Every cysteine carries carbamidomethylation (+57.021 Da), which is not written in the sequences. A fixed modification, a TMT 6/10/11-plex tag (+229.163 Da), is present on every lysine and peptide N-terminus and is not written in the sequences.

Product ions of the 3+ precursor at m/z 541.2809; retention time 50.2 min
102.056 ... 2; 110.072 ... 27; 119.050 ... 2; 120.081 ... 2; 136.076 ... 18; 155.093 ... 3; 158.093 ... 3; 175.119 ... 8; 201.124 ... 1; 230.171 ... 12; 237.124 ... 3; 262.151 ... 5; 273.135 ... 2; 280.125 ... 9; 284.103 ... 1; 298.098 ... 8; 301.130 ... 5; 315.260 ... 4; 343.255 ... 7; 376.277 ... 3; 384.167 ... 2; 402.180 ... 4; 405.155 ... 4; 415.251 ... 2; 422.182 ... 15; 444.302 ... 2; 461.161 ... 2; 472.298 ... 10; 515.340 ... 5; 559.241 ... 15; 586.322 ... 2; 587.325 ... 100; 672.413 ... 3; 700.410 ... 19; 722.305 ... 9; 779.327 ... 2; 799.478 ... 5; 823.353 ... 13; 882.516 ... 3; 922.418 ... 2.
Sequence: LEDIVTYHCSR, 0.99
Chemical formula: C67[13C]4H113N18[15N]O22S | Error: +4.7 ppm | Bonds covered: 10 of 10 | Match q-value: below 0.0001 | Neutral mass: 1620.821 Da
Peak assignments:
102.056 imm(E)
110.072 imm(H)
136.076 imm(Y)
158.093 y1-NH3+
175.119 y1+
201.124 internal VT
230.171 whole tag
262.151 y2+
273.135 internal YH-CO
280.125 y4++
298.098 internal HC
301.130 internal YH
315.260 a1+
343.255 b1+
384.167 internal TYH-H2O
402.180 internal TYH
405.155 y3-NH3+
422.182 y3+
444.302 a2+
461.161 internal YHC
472.298 b2+
559.241 y4+
587.325 b3+
672.413 a4+
700.410 b4+
722.305 y5+
799.478 b5+
823.353 y6+
882.516 b6-H2O+
922.418 y7+

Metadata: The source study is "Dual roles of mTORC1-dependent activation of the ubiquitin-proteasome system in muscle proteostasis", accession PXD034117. Sample organism: Mus musculus. Conditions of this sample: material: skeletal muscle. Digestion was done with trypsin. The mass spectrometer was Q Exactive HF.